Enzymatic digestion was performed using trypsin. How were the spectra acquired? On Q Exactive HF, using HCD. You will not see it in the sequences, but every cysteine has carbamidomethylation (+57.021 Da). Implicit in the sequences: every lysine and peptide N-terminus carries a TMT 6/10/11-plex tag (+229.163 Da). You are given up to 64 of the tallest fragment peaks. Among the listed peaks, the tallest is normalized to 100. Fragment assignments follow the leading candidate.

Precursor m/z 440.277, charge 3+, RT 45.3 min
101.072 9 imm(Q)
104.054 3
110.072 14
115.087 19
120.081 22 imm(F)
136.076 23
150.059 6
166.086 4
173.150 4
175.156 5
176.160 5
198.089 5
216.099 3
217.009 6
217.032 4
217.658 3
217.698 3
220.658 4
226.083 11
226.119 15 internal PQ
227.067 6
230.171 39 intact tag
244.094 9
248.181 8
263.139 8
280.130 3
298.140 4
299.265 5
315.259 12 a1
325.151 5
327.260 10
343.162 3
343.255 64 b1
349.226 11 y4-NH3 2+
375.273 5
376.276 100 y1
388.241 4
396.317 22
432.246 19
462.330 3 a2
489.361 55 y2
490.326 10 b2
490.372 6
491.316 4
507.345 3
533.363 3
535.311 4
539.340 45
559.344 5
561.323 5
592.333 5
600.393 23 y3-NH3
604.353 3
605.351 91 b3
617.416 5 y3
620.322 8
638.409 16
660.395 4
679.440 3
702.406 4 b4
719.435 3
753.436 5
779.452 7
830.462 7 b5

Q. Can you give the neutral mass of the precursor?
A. 1317.809 Da, from (m/z − 1.00728) × 3.

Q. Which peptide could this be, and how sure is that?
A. {"LFDPQLK": 0.98}

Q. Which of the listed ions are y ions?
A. y1, y2 and y3.

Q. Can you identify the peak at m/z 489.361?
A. You are looking at y2 at m/z 489.361, which corresponds to the last 2 residues (LK), charge 1+.

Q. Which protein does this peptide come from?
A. Protein transport protein sec16 (Sec16a, A0A8I5ZTA3), residues 1860 to 1866 (other genes whose proteins hold it: 1).

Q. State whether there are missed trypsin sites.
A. Missed sites: 0.